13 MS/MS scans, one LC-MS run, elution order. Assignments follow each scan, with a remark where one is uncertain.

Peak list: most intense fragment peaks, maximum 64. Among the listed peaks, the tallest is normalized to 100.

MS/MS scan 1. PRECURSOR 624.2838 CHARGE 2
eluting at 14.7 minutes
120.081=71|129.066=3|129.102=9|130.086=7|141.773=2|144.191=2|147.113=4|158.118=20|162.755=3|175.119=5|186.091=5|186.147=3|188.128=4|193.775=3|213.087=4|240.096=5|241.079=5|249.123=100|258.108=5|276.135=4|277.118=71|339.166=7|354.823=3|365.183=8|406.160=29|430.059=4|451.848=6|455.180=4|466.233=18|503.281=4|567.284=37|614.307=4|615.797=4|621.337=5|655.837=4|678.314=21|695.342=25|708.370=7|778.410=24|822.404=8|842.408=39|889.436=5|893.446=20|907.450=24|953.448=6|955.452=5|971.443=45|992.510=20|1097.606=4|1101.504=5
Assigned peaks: {"147.113": "y1+", "365.183": "y3+", "466.233": "y4+", "567.284": "y5+", "695.342": "y6+", "842.408": "y7+", "971.443": "y8+", "277.118": "b2+", "406.160": "b3+", "129.102": "y1-H2O+", "130.086": "y1-NH3+", "503.281": "y5-CH4SO+", "678.314": "y6-NH3+", "339.166": "y6-H2O++", "778.410": "y7-CH4SO+", "907.450": "y8-CH4SO+", "953.448": "y8-H2O+", "249.123": "a2+", "276.135": "internal-FQ", "120.081": "immonium F"}
First choice: FEEFQTTM[+15.9949]AK
Certainty: secure, 99%
Other candidates: none
Chemical formula: C55H82N12O19S
Share of listed intensity explained: 76%
Residues the ladder does not order: F1-E2, M8-A9

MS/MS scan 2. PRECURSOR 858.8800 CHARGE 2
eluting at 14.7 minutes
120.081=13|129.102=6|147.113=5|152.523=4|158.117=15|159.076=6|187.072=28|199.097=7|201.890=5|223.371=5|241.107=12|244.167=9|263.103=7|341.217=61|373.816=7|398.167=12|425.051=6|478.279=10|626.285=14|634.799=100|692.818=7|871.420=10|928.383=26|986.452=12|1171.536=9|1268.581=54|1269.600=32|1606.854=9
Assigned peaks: {"147.113": "y1+", "244.167": "y2+", "341.217": "y3+", "478.279": "y4+", "871.420": "y7+", "986.452": "y8+", "1171.536": "y10+", "1268.581": "y11+", "634.799": "y11++", "187.072": "b2+", "129.102": "y1-H2O+", "626.285": "y11-NH3++", "159.076": "a2+", "263.103": "internal-FD", "398.167": "internal-DPGQ", "120.081": "immonium F"}
First choice: GEFDPGQDTYQ[+0.9840]HPPK
Certainty: secure, 98%
Other candidates: none
Chemical formula: C76H105N19O27
Share of listed intensity explained: 72%
Residues the ladder does not order: G1-E2, F3-D4, G6-Q7, T9-Q11

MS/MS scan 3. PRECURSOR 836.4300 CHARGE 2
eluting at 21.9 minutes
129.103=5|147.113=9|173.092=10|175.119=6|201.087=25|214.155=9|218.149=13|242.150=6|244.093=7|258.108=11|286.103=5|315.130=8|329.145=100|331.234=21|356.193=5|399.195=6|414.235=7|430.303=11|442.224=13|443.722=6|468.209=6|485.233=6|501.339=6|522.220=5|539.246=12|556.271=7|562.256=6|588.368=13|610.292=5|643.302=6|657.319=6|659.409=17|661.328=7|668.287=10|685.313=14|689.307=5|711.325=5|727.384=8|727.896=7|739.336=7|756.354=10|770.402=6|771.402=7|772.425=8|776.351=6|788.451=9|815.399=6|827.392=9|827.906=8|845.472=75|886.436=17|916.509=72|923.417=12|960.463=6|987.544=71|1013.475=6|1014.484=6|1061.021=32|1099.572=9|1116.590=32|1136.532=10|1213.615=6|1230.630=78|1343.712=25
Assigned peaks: {"147.113": "y1+", "218.149": "y2+", "331.234": "y3+", "430.303": "y4+", "501.339": "y5+", "588.368": "y6+", "659.409": "y7+", "788.451": "y8+", "845.472": "y9+", "916.509": "y10+", "987.544": "y11+", "1116.590": "y12+", "1230.630": "y13+", "1343.712": "y14+", "201.087": "b2+", "329.145": "b3+", "442.224": "b4+", "556.271": "b5+", "685.313": "b6+", "756.354": "b7+", "827.392": "b8+", "129.103": "y1-H2O+", "414.235": "y9-H2O++", "1099.572": "y12-NH3+", "1213.615": "y13-NH3+", "727.384": "y15-H2O++", "539.246": "b5-NH3+", "668.287": "b6-NH3+", "173.092": "a2+", "657.319": "a6+", "214.155": "internal-QI-CO", "242.150": "internal-QI", "244.093": "internal-NQ[+0.9840]", "258.108": "internal-EQ", "315.130": "internal-NQ[+0.9840]A", "356.193": "internal-QIN", "485.233": "internal-EQIN"}
First choice: AEQINQ[+0.9840]AAGEASAVLAK
Certainty: secure, 99%
Other candidates: none
Chemical formula: C70H118N20O27
Share of listed intensity explained: 78%
Residues the ladder does not order: A1-E2

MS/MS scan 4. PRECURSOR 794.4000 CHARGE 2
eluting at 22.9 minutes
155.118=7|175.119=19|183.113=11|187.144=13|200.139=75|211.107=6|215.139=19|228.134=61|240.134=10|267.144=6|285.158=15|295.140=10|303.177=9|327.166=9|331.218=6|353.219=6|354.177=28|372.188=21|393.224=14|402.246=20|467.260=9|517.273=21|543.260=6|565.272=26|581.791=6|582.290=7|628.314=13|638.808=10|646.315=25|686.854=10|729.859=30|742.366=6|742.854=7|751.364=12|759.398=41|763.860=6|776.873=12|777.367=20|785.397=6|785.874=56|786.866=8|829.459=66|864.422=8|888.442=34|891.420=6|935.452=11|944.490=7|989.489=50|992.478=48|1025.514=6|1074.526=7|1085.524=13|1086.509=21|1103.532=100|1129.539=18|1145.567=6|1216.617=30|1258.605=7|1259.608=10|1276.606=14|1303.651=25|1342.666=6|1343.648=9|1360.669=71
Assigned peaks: {"175.119": "y1+", "303.177": "y2+", "402.246": "y3+", "517.273": "y4+", "646.315": "y5+", "759.398": "y6+", "888.442": "y7+", "989.489": "y8+", "1103.532": "y9+", "1216.617": "y10+", "1303.651": "y11+", "1360.669": "y12+", "228.134": "b2+", "285.158": "b3+", "372.188": "b4+", "742.366": "y6-NH3+", "1085.524": "y9-H2O+", "1086.509": "y9-NH3+", "543.260": "y9-H2O++", "1342.666": "y12-H2O+", "1343.648": "y12-NH3+", "211.107": "b2-NH3+", "267.144": "b3-H2O+", "354.177": "b4-H2O+", "467.260": "b5-H2O+", "582.290": "b6-NH3+", "200.139": "a2+", "785.397": "parent-H2O++"}
First choice: NLGSINTELQ[+0.9840]DVQR
Certainty: secure, 99%
Other candidates: none
Chemical formula: C65H110N20O26
Share of listed intensity explained: 58%
Residues the ladder does not order: N1-L2

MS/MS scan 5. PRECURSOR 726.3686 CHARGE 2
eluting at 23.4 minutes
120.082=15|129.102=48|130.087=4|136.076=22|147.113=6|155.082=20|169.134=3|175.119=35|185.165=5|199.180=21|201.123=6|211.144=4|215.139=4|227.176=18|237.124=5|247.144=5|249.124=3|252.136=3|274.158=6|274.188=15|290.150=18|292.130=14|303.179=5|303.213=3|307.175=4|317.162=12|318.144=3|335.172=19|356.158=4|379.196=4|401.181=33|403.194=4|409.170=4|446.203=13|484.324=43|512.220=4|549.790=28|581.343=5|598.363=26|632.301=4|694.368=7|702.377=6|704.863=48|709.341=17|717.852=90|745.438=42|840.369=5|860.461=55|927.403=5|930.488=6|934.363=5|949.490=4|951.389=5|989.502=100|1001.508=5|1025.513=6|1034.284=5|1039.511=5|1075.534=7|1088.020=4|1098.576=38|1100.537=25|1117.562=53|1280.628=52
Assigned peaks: {"175.119": "y1+", "274.188": "y2+", "484.324": "y4+", "598.363": "y5+", "745.438": "y6+", "860.461": "y7+", "989.502": "y8+", "1117.562": "y9+", "1280.628": "y10+", "335.172": "b2+", "581.343": "y5-NH3+", "1100.537": "y9-NH3+", "632.301": "y10-NH3++", "317.162": "b2-H2O+", "318.144": "b2-NH3+", "446.203": "b3-NH3+", "951.389": "b7-NH3+", "307.175": "a2+", "717.852": "parent-NH3++", "211.144": "internal-PL", "292.130": "internal-YQ", "120.082": "immonium F", "136.076": "immonium Y"}
First choice: [+43.0058]-KYQEDFNPLVR
Certainty: secure, 99%
Other candidates: none
Chemical formula: C65H98N18O20
Share of listed intensity explained: 60%
Residues the ladder does not order: P8-L9

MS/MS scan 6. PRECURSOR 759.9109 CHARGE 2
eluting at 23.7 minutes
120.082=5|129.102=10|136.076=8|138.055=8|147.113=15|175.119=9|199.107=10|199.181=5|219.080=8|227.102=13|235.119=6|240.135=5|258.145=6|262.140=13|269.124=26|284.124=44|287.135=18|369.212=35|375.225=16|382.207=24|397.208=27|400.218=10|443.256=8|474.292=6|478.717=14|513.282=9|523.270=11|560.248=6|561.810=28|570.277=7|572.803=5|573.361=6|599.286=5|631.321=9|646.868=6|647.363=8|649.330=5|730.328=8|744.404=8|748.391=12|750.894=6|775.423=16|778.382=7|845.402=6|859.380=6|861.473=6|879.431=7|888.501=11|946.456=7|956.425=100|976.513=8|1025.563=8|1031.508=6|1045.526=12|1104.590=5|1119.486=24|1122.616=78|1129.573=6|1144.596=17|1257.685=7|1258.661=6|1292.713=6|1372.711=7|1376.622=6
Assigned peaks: {"147.113": "y1+", "262.140": "y2+", "375.225": "y3+", "474.292": "y4+", "573.361": "y5+", "775.423": "y7+", "888.501": "y8+", "1025.563": "y9+", "513.282": "y9++", "1122.616": "y10+", "561.810": "y10++", "1292.713": "y12+", "646.868": "y12++", "227.102": "b2+", "284.124": "b3+", "397.208": "b4+", "631.321": "b6+", "744.404": "b7+", "946.456": "b9+", "1045.526": "b10+", "523.270": "b10++", "1144.596": "b11+", "572.803": "b11++", "1257.685": "b12+", "1372.711": "b13+", "129.102": "y1-H2O+", "199.107": "a2+", "369.212": "a4+", "235.119": "internal-PH", "649.330": "internal-PHISDV"}
First choice: PEGLPHISDVVLDK
Certainty: secure, 99%
Other candidates: none
Chemical formula: C68H111N17O22
Share of listed intensity explained: 53%
Residues the ladder does not order: P1-E2, S8-D9

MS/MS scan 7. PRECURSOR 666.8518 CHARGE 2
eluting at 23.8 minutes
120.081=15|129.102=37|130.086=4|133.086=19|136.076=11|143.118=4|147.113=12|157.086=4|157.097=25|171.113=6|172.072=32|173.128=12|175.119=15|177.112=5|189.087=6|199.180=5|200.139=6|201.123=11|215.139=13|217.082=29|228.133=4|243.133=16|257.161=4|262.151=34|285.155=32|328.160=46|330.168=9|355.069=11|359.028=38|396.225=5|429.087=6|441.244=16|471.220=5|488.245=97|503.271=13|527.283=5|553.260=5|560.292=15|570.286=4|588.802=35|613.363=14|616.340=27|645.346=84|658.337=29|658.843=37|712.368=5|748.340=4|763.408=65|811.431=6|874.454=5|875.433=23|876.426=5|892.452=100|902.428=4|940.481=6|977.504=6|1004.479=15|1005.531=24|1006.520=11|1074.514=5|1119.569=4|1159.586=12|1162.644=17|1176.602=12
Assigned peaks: {"175.119": "y1+", "262.151": "y2+", "488.245": "y4+", "616.340": "y5+", "763.408": "y6+", "892.452": "y7+", "1005.531": "y8+", "503.271": "y8++", "1119.569": "y9+", "560.292": "y9++", "1176.602": "y10+", "588.802": "y10++", "157.097": "b1+", "328.160": "b3+", "441.244": "b4+", "570.286": "b5+", "471.220": "y4-NH3+", "875.433": "y7-NH3+", "553.260": "b5-NH3+", "129.102": "a1+", "658.337": "parent-NH3++", "172.072": "internal-GN", "189.087": "internal-ES-CO", "200.139": "internal-NI-CO", "215.139": "internal-IE-CO", "217.082": "internal-ES", "228.133": "internal-NI", "243.133": "internal-IE", "285.155": "internal-GNI", "120.081": "immonium F", "658.843": "parent-NH3++ iso1"}
First choice: [+43.0058]-LGNIEFKPESR
Certainty: secure, 99%
Other candidates: none
Chemical formula: C58H93N17O19
Share of listed intensity explained: 69%
Residues the ladder does not order: P8-E9

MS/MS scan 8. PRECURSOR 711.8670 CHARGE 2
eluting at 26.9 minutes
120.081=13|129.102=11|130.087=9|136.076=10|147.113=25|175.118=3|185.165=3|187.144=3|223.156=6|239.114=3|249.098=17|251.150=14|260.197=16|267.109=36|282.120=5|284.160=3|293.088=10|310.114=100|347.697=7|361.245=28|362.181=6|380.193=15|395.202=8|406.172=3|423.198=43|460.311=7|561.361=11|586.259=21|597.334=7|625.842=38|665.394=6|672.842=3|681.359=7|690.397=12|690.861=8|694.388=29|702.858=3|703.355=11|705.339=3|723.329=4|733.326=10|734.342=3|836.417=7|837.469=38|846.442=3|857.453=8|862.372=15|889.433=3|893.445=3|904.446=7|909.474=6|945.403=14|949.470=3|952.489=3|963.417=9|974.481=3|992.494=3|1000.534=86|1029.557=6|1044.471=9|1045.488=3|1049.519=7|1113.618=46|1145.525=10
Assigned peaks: {"147.113": "y1+", "260.197": "y2+", "361.245": "y3+", "460.311": "y4+", "561.361": "y5+", "690.397": "y6+", "837.469": "y7+", "1000.534": "y8+", "1113.618": "y9+", "625.842": "y10++", "310.114": "b2+", "423.198": "b3+", "586.259": "b4+", "733.326": "b5+", "862.372": "b6+", "963.417": "b7+", "129.102": "y1-H2O+", "130.087": "y1-NH3+", "945.403": "b7-H2O+", "1044.471": "b8-H2O+", "1145.525": "b9-H2O+", "282.120": "a2+", "395.202": "a3+", "705.339": "a5+", "702.858": "parent-H2O++", "703.355": "parent-NH3++", "223.156": "internal-HL-CO", "251.150": "internal-HL", "120.081": "immonium F", "136.076": "immonium Y"}
First choice: [+43.0058]-EHLYFETVTIK
Certainty: secure, 99%
Other candidates: none
Chemical formula: C66H99N15O20
Share of listed intensity explained: 72%
Residues the ladder does not order: none

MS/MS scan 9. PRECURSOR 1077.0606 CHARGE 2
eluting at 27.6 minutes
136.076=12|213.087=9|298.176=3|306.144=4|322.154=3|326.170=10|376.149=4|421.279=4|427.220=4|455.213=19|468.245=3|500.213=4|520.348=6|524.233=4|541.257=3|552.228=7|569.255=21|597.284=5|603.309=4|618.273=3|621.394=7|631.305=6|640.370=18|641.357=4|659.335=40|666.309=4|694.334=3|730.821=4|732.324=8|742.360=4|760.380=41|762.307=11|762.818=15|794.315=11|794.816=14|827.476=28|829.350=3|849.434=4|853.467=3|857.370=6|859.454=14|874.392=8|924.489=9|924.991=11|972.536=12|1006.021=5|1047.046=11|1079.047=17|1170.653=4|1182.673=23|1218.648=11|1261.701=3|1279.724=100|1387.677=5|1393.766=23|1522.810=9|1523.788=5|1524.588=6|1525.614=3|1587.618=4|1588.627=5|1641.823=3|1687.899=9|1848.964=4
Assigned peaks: {"659.335": "y6+", "760.380": "y7+", "859.454": "y8+", "972.536": "y9+", "1182.673": "y11+", "1279.724": "y12+", "640.370": "y12++", "1393.766": "y13+", "1522.810": "y14+", "924.489": "y17++", "1006.021": "y18++", "306.144": "b3+", "631.305": "b6+", "874.392": "b8+", "1261.701": "y12-H2O+", "500.213": "b5-H2O+", "857.370": "b8-NH3+", "603.309": "a6+", "213.087": "internal-PD", "298.176": "internal-VTP", "326.170": "internal-PDL", "376.149": "internal-YPD", "421.279": "internal-PPLL", "455.213": "internal-PDLE", "520.348": "internal-PPLLV", "569.255": "internal-PDLEN", "621.394": "internal-PPLLVT", "666.309": "internal-PDLENP", "136.076": "immonium Y", "924.991": "y17++ iso1"}
First choice: AAYPDLENPPLLVTPSQ[+0.9840]QAK
Certainty: uncertain, 55%
Other candidates: AAYPDLENPPLLVTPSQQ[+0.9840]AK - uncertain, 45%
The peaks do not settle the modification site.

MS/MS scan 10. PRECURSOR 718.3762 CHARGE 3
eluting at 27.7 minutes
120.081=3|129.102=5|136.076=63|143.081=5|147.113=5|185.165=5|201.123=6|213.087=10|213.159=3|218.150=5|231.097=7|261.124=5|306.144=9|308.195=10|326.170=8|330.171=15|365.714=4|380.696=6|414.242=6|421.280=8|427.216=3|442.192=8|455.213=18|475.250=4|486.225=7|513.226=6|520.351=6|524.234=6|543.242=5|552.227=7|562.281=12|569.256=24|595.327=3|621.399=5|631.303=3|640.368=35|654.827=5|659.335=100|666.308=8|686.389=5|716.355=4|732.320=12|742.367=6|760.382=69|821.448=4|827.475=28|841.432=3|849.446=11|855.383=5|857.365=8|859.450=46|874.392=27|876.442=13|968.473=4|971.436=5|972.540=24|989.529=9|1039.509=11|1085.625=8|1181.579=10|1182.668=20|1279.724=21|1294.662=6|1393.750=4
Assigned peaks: {"147.113": "y1+", "218.150": "y2+", "475.250": "y4+", "562.281": "y5+", "659.335": "y6+", "330.171": "y6++", "760.382": "y7+", "380.696": "y7++", "859.450": "y8+", "972.540": "y9+", "1085.625": "y10+", "1182.668": "y11+", "1279.724": "y12+", "640.368": "y12++", "143.081": "b2+", "306.144": "b3+", "631.303": "b6+", "874.392": "b8+", "971.436": "b9+", "1181.579": "b11+", "1294.662": "b12+", "1393.750": "b13+", "129.102": "y1-H2O+", "201.123": "y2-NH3+", "742.367": "y7-H2O+", "841.432": "y8-H2O+", "857.365": "b8-NH3+", "185.165": "internal-LV-CO", "213.087": "internal-PD", "213.159": "internal-LV", "261.124": "internal-YP", "308.195": "internal-PPL", "326.170": "internal-PDL", "421.280": "internal-PPLL", "442.192": "internal-PSQQ[+0.9840]", "455.213": "internal-PDLE", "513.226": "internal-PSQQ[+0.9840]A", "520.351": "internal-PPLLV", "569.256": "internal-PDLEN", "621.399": "internal-PPLLVT", "666.308": "internal-PDLENP", "136.076": "immonium Y"}
First choice: AAYPDLENPPLLVTPSQQ[+0.9840]AK
Certainty: uncertain, 55%
Other candidates: AAYPDLENPPLLVTPSQ[+0.9840]QAK - uncertain, 45%
The peaks do not settle the modification site.

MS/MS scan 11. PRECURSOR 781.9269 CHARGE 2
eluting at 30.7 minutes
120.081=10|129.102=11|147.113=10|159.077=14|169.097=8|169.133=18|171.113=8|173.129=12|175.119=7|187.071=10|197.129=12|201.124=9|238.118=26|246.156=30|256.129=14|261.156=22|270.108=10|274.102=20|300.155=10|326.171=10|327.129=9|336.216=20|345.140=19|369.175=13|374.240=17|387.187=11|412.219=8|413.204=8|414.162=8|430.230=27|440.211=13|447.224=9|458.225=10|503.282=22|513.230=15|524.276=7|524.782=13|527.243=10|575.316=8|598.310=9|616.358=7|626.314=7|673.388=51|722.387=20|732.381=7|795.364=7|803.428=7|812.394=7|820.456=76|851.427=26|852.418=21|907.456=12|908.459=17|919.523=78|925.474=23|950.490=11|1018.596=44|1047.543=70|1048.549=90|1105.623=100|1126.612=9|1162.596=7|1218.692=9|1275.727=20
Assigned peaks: {"147.113": "y1+", "261.156": "y2+", "374.240": "y3+", "503.282": "y4+", "673.388": "y6+", "820.456": "y7+", "919.523": "y8+", "1018.596": "y9+", "1105.623": "y10+", "1275.727": "y12+", "159.077": "b2+", "345.140": "b4+", "458.225": "b5+", "129.102": "y1-H2O+", "803.428": "y7-NH3+", "270.108": "b3-H2O+", "327.129": "b4-H2O+", "440.211": "b5-H2O+", "527.243": "b6-H2O+", "626.314": "b7-H2O+", "430.230": "a5+", "171.113": "internal-GL", "173.129": "internal-LS-CO", "187.071": "internal-EG", "201.124": "internal-LS", "274.102": "internal-SEG", "300.155": "internal-EGL", "387.187": "internal-SEGL", "447.224": "internal-FGLE", "120.081": "immonium F"}
First choice: ASEGLSVVFGLELNK
Certainty: secure, 99%
Other candidates: none
Chemical formula: C70H115N17O23
Share of listed intensity explained: 54%
Residues the ladder does not order: A1-S2, G10-L11

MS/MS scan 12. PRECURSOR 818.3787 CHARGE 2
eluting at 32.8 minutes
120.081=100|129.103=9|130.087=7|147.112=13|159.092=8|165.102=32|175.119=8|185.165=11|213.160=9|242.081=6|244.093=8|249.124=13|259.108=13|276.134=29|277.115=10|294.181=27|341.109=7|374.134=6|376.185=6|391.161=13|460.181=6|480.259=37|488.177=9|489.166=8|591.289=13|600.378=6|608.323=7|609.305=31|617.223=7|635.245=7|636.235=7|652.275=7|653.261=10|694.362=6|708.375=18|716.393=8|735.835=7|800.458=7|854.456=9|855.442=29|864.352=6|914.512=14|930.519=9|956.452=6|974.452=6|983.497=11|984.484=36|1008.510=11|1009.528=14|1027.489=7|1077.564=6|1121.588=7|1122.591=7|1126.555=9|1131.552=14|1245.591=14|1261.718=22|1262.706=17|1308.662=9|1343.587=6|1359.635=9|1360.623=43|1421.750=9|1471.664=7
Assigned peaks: {"147.112": "y1+", "294.181": "y2+", "480.259": "y3+", "609.305": "y4+", "708.375": "y5+", "855.442": "y6+", "984.484": "y7+", "1131.552": "y8+", "1245.591": "y9+", "1360.623": "y10+", "276.134": "b2+", "391.161": "b3+", "652.275": "b5+", "129.103": "y1-H2O+", "130.087": "y1-NH3+", "591.289": "y4-H2O+", "1343.587": "y10-NH3+", "1471.664": "y11-NH3+", "735.835": "y11-H2O++", "259.108": "b2-NH3+", "374.134": "b3-NH3+", "488.177": "b4-NH3+", "635.245": "b5-NH3+", "244.093": "internal-QD", "376.185": "internal-EFV", "120.081": "immonium F", "159.092": "immonium W"}
First choice: FQDNFEFVQ[+0.9840]WFK
Certainty: secure, 99%
Other candidates: none
Chemical formula: C81H102N16O21
Share of listed intensity explained: 59%
Residues the ladder does not order: F1-Q2

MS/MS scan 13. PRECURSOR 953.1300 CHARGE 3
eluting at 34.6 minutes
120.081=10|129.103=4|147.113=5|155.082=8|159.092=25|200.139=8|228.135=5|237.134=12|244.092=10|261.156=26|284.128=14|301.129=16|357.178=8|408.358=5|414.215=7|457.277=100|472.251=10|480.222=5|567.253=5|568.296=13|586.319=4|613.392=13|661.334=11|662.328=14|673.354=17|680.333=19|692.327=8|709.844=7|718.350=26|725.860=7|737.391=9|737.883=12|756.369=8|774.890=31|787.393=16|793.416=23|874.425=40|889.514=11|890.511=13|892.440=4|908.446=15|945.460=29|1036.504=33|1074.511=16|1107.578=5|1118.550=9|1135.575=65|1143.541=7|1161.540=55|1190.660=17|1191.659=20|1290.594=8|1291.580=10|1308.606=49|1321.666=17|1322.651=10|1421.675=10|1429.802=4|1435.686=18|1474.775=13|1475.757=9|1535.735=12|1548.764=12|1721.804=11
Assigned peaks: {"147.113": "y1+", "261.156": "y2+", "457.277": "y4+", "586.319": "y5+", "673.354": "y6+", "787.393": "y7+", "874.425": "y8+", "945.460": "y9+", "1074.511": "y10+", "1161.540": "y11+", "1308.606": "y12+", "1421.675": "y13+", "1535.735": "y14+", "1721.804": "y15+", "237.134": "b2+", "480.222": "b4+", "567.253": "b5+", "284.128": "b5++", "680.333": "b6+", "793.416": "b7+", "908.446": "b8+", "1036.504": "b9+", "1135.575": "b10+", "568.296": "b10++", "1321.666": "b11+", "661.334": "b11++", "1435.686": "b12+", "718.350": "b12++", "1548.764": "b13+", "774.890": "b13++", "129.103": "y1-H2O+", "1143.541": "y11-H2O+", "1290.594": "y12-H2O+", "1291.580": "y12-NH3+", "662.328": "b6-H2O+", "1118.550": "b10-NH3+", "709.844": "b12-NH3++", "1107.578": "a10+", "200.139": "internal-QV-CO", "228.135": "internal-QV", "244.092": "internal-NE", "301.129": "internal-WN", "357.178": "internal-LDQ", "414.215": "internal-QVW", "120.081": "immonium F", "159.092": "immonium W"}
First choice: VHNESILDQVWNIFSEASNSEPVNK via the M+1 peak
Certainty: probable, 90%
Other candidates: none
Chemical formula: C125H190N34O43
Share of listed intensity explained: 83%
Residues the ladder does not order: V1-H2, N3-E4, P22-V23

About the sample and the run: The sample was obtained from Homo sapiens. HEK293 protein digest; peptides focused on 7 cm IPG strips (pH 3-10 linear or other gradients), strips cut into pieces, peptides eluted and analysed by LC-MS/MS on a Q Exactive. Sample conditions: run type: fraction series; strain: HEK293; material: cells; fraction: 08. Digestion: trypsin. These are HCD spectra.